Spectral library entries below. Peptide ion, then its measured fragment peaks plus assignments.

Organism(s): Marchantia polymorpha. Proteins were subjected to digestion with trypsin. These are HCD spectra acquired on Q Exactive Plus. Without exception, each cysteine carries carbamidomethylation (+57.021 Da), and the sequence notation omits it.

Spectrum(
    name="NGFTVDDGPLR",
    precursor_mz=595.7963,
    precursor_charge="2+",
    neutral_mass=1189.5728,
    peak_list={101.071: 13, 102.055: 7, 104.053: 8, 110.071: 18, 120.081: (100, "F immonium"), 129.102: 27, 130.086: 14, 136.076: 22, 143.081: 7, 143.118: 13, 144.076: (13, "a(2)"), 147.113: 27, 167.081: 9, 172.071: (46, "b(2)"), 173.128: (38, "int TV-CO"), 175.119: (37, "y(1)"), 183.112: (15, "int TV-H2O"), 185.165: 20, 197.128: 8, 201.122: (19, "int TV"), 211.106: 9, 213.160: 9, 215.139: 11, 230.113: 28, 239.097: 11, 249.124: (12, "int FT"), 260.101: 11, 266.123: 7, 274.118: 10, 285.009: 11, 287.006: 11, 299.060: 7, 302.112: (16, "b(3)-NH3"), 319.138: (47, "b(3)"), 355.069: 25, 357.067: 41, 363.182: 11, 385.149: 9, 402.177: (10, "b(4)-H2O"), 403.157: (10, "b(4)-NH3"), 420.185: (13, "b(4)"), 442.278: (55, "y(4)"), 456.220: 8, 460.239: 17, 506.237: 16, 517.335: 8, 557.303: (32, "y(5)"), 569.249: 7, 586.789: (10, "prec-H2O²⁺"), 604.347: 7, 619.318: 9, 659.334: 9, 672.331: (63, "y(6)"), 700.287: 9, 732.410: 7, 748.322: 7, 771.397: (50, "y(7)"), 824.421: 8, 862.362: 14, 872.443: (91, "y(8)"), 990.431: 18, 1019.508: (16, "y(9)"), 1076.534: (7, "y(10)"), 1086.517: 13}
)
How sure: 99%